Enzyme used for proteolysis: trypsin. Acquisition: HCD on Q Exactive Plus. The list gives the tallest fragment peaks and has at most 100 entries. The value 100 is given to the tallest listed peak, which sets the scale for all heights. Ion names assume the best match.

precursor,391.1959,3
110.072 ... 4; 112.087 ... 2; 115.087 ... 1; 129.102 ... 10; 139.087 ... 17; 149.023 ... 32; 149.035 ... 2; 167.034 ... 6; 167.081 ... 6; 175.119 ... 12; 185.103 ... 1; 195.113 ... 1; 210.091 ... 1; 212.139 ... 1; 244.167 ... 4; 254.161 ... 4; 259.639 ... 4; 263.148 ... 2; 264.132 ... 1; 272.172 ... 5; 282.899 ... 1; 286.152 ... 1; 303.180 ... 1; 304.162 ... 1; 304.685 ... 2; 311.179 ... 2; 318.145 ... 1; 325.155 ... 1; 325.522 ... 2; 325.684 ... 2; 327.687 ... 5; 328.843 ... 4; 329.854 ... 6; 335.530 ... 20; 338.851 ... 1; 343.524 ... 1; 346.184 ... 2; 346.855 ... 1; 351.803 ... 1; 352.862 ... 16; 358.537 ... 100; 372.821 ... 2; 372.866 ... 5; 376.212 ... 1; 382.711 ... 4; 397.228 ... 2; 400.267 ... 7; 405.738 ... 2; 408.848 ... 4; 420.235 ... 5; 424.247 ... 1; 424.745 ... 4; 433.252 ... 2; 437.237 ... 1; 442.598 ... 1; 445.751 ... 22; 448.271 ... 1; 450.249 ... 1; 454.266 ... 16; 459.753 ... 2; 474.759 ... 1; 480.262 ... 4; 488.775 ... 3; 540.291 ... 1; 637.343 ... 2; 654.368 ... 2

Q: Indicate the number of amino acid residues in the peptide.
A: The peptide is 9 residues long.

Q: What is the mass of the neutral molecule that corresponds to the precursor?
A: (m/z − 1.00728) × 3 = 1170.566 Da.

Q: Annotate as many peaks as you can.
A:
112.087 → imm R-NH3
167.081 → b2-H3PO4
175.119 → y1
195.113 → int PP
254.161 → int PR
264.132 → b3-H3PO4
286.152 → y2-H2O
303.180 → y7³⁺
304.162 → y2
327.687 → y5²⁺
335.530 → y8³⁺
358.537 → p-H3PO4³⁺
397.228 → y6-NH3²⁺
405.738 → y6²⁺
420.235 → b4-H3PO4
445.751 → y7-NH3²⁺
450.249 → b8-H3PO4²⁺
454.266 → y7²⁺
540.291 → y4-NH3
637.343 → y5-NH3
654.368 → y5

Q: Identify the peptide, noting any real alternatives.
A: S(ph)PPRPPRER
Conf.: 0.99
Could also be: none close